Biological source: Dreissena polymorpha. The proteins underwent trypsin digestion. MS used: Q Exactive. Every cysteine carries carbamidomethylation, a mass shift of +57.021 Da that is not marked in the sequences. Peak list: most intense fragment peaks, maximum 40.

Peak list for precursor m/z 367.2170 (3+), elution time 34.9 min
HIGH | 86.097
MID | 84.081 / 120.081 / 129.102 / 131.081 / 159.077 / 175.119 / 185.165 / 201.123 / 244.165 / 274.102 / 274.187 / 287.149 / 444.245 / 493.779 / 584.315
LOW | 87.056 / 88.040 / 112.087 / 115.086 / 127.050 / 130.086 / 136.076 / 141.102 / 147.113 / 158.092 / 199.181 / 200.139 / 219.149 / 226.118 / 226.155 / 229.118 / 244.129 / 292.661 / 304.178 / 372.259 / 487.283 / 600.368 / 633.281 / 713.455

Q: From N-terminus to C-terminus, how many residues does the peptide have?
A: 10 residues.

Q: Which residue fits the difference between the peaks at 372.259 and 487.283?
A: The residue mass of aspartate (D) is 115.027, which matches the gap of 115.024.

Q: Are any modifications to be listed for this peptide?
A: No, there is none to report.

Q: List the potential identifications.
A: SADLLIDKPK
Certainty: confident
Close rivals: none close

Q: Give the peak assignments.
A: 86.097 -> immonium L/I, 129.102 -> y1-H2O+, 131.081 -> a2+, 84.081 -> immonium K-NH3, 244.165 -> y2+, 159.077 -> b2+, 274.102 -> b3+, 600.368 -> y5+, 487.283 -> y4+, 147.113 -> y1+, 372.259 -> y3+, 713.455 -> y6+, 226.155 -> y2-H2O+, 130.086 -> y1-NH3+, 88.040 -> immonium D

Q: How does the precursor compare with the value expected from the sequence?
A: +0.6 ppm, based on a calculated m/z of 367.2168.

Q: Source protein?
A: MICAL-like protein 2 (DPMN_036752, A0A9D4MA04), residues 778 to 787; number of other genes with the same peptide: 1.

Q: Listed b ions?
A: b2 and b3.

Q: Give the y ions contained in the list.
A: y1, y2, y3, y4, y5 and y6.